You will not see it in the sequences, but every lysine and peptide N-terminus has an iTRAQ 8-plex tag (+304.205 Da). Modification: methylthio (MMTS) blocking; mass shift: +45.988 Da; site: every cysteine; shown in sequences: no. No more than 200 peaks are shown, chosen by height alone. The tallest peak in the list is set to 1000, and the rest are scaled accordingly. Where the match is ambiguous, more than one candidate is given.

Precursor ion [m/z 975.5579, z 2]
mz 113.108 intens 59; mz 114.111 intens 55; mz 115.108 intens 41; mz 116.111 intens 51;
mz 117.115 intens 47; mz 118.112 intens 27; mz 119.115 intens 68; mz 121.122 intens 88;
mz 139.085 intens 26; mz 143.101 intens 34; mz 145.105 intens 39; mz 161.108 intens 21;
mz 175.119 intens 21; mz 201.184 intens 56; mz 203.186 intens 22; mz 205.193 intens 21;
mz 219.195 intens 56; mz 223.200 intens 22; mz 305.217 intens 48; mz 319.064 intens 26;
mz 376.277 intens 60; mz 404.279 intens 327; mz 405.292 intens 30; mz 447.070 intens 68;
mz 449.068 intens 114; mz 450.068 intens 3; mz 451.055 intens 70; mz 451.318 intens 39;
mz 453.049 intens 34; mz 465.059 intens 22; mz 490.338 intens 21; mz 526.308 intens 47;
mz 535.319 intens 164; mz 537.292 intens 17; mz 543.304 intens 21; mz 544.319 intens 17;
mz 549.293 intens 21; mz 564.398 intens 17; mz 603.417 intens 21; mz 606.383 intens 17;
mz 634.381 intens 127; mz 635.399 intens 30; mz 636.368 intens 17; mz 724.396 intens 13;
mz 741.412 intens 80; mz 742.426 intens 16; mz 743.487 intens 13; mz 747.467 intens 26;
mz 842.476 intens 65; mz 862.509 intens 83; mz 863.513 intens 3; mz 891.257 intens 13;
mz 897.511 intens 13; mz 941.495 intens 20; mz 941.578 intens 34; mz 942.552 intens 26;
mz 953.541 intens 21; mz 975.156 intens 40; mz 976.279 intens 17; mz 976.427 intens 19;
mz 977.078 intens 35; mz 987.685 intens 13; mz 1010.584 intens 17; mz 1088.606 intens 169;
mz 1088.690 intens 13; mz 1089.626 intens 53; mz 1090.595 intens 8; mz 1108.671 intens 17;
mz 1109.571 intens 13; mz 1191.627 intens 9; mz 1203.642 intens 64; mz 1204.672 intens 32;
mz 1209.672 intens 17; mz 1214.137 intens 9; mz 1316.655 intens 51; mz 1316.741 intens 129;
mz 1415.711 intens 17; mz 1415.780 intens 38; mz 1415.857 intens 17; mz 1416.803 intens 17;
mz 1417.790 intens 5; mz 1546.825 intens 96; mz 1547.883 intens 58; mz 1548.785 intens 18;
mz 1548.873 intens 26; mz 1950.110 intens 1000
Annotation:
- y1 +R, 175.119
- y7, 741.412
- y8 +T, 842.476
- y10 +FV, 1088.606
- y11 +D, 1203.642
- y12 +L, 1316.741
- y13 +V, 1415.780
- y14 +M, 1546.825
- b1 +V, 404.279
- b2 +M, 535.319
- b3 +V, 634.381
- b4 +L, 747.467
- b5 +D, 862.509
- b8 +FVT, 1209.672
- y5-NH3, 526.308
- y7-NH3, 724.396
- a1, 376.277
- a3, 606.383
- reporter, 113.108
- reporter, 114.111
- reporter, 115.108
- reporter, 116.111
- reporter, 117.115
- reporter, 118.112
- reporter, 119.115
- reporter, 121.122
- b5 iso1, 863.513
Proposed peptide: VMVLDFVTPTPLGTR - high
PTMs: only the fixed ones | Calculated mass: 1949.0963 Da | Precursor error: +2.5 ppm | Explained intensity: 43% | Protein: Thioredoxin reductase 1, cytoplasmic (TXNRD1, Q16881) | Observed mass: 1949.101 Da | Residues the ladder does not order: F6-V7, P9-T14

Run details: Taxon: Homo sapiens. Sample conditions: strain: Calu-3; material: cells. Cleavage enzyme: trypsin. Instrument: TripleTOF 5600.